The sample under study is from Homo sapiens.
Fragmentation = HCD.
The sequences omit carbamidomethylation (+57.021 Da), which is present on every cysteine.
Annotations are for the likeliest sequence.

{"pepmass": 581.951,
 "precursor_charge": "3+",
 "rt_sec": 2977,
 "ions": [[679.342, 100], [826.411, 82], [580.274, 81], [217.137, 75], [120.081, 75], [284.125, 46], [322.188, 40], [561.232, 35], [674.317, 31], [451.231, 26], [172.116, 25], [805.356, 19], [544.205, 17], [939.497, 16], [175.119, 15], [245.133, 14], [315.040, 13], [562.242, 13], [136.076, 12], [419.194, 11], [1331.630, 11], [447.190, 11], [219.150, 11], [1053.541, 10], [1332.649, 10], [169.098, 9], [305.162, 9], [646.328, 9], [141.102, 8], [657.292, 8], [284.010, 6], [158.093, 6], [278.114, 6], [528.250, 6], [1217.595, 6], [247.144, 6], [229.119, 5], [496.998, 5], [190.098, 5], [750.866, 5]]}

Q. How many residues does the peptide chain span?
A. 14 amino acid residues.

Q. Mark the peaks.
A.
175.119 y1 +R
322.188 y2 +F
451.231 y3 +E
580.274 y4 +E
679.342 y5 +V
826.411 y6 +F
939.497 y7 +L
1053.541 y8 +N
1331.630 y10 +DY
245.133 b2 +ML
528.250 b5 +PAD
805.356 b7 +YN
158.093 y1-NH3
305.162 y2-NH3
217.137 a2
141.102 PA-CO internal
169.098 PA internal
219.150 FV-CO internal
229.119 VE internal
247.144 FV internal
278.114 YN internal
284.125 PAD internal
447.190 PADY internal
561.232 PADYN internal
674.317 PADYNL internal
120.081 imm(F)
136.076 imm(Y)

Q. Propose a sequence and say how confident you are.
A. MLPADYNLFVEEFR - almost certain

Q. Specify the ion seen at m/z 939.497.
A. The peak at m/z 939.497 is assigned to y7, which represents the last 7 residues (LFVEEFR), charge 1+.

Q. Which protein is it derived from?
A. Polyglutamylase complex subunit TTLL1 (TTLL1, O95922), residues 115 to 128.

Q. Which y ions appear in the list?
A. y1, y2, y3, y4, y5, y6, y7, y8 and y10.

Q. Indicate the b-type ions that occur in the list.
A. b2, b5 and b7.